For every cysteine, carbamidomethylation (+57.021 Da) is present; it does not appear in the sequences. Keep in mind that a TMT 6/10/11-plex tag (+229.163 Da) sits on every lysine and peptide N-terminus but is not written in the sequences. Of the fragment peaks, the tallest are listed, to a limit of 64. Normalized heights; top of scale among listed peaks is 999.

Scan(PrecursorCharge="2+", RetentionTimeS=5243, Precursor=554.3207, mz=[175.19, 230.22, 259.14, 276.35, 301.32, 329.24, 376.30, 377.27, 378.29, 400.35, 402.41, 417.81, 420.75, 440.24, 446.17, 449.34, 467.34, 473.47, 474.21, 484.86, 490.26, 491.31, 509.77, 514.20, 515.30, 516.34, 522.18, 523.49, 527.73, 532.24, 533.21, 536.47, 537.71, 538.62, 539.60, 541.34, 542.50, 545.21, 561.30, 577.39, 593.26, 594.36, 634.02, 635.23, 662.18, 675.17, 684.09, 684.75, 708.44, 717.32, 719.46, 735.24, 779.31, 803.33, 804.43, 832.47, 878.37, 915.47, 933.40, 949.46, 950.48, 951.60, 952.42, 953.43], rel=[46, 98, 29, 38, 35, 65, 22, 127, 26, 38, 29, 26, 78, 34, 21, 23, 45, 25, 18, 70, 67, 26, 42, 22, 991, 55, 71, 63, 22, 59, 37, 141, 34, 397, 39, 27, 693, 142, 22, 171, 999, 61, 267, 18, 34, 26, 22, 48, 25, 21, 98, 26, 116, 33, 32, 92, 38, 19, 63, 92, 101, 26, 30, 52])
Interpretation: VADFGLTR
Match confidence: 0.99
Mods: only the fixed ones
Calculated mass: 1106.6287 Da
Backbone bonds with an ion: 7 of 7
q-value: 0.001
Precursor neutral mass: 1106.627 Da
Order taken from the database: none
Ion assignments:
ion	m/z
y1	175.19
y2-NH3	259.14
y2	276.35
a1	301.32
b1	329.24
b2	400.35
y4	446.17
b3	515.30
b3 M+1	516.34
precursor-H2O++	545.21
y5	593.26
y5 M+1	594.36
y6	708.44
b5	719.46
y7	779.31
b6	832.47
b7-H2O	915.47
b7	933.40

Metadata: The sample was obtained from Paratrimastix pyriformis. Sample conditions: material: cells; tmt channels: differential centrifugation subcellular fractions (LOPIT). Enzymatic digestion was performed using trypsin. Peptides were fragmented with CID and the spectra were recorded on Orbitrap Fusion. The fragment scans are low resolution (about ±0.5 m/z).